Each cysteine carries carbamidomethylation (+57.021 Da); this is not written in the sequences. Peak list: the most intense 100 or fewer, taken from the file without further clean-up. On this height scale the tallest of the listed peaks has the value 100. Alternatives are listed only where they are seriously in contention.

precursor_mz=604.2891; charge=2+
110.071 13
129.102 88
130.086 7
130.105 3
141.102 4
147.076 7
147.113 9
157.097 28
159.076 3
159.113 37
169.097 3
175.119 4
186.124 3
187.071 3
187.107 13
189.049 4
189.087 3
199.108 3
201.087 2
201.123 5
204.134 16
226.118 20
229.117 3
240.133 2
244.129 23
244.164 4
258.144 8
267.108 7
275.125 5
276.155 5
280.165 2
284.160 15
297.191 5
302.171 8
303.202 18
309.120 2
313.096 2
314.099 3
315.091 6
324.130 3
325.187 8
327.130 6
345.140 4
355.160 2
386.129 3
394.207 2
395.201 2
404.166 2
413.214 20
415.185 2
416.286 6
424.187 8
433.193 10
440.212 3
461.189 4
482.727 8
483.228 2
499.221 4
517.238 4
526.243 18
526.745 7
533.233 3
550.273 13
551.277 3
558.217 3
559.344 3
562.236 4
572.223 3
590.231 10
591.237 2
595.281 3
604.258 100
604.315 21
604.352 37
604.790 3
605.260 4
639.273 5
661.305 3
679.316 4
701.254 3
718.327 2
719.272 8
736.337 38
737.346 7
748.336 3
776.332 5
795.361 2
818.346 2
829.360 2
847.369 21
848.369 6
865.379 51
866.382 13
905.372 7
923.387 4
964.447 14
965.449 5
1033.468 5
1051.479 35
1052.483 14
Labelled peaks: 129.102: a2, 865.379: y7, 736.337: y6, 159.113: int. VS-28, 1051.479: y9, 157.097: b2, 244.129: b3, 847.369: y7-18, 226.118: b3-18, 413.214: y3, 526.243: y9^2, 1052.483: y9+i, 964.447: y8, 550.273: y4, 187.107: int. VS, 866.382: y7+i, 110.071: imm. H, 433.193: y7^2, 147.113: y1, 424.187: y7-18^2, 482.727: y8^2, 325.187: b4-18, 258.144: y2-18, 526.745: y9^2+i, 737.346: y6+i, 130.086: y1-17, 267.108: int. EH, 848.369: y7-18+i, 1033.468: y9-18, 965.449: y8+i, 275.125: int. HH, 276.155: y2, 201.123: int. VE-28, 679.316: y5, 461.189: int. GEHH, 517.238: y9-18^2, 187.071: int. EG, 130.105: a2+i, 324.130: int. GEH, 595.281: p-18^2, 229.117: int. VE, 159.076: int. EG-28, 551.277: y4+i, 661.305: y5-18, 169.097: int. VS-18, 395.201: y3-18, 404.166: int. EHH, 718.327: y6-18, 415.185: int. VEGE, 795.361: b8, 483.228: y8^2+i
Top hit: GVSVEGEHHEK [very high]
Elemental formula: C50H78N16O19 | Monoisotopic mass: 1206.5629 Da | Explained intensity: 62% | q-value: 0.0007 | Neutral mass: 1206.564 Da | Peptide ends: one end was not made by the enzyme | Stretches of unproven order: G1-V2

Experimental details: Source species: Bos taurus. The sample: material: rod outer segment membranes. Digest: trypsin. Instrument: Orbitrap Exploris 480, HCD.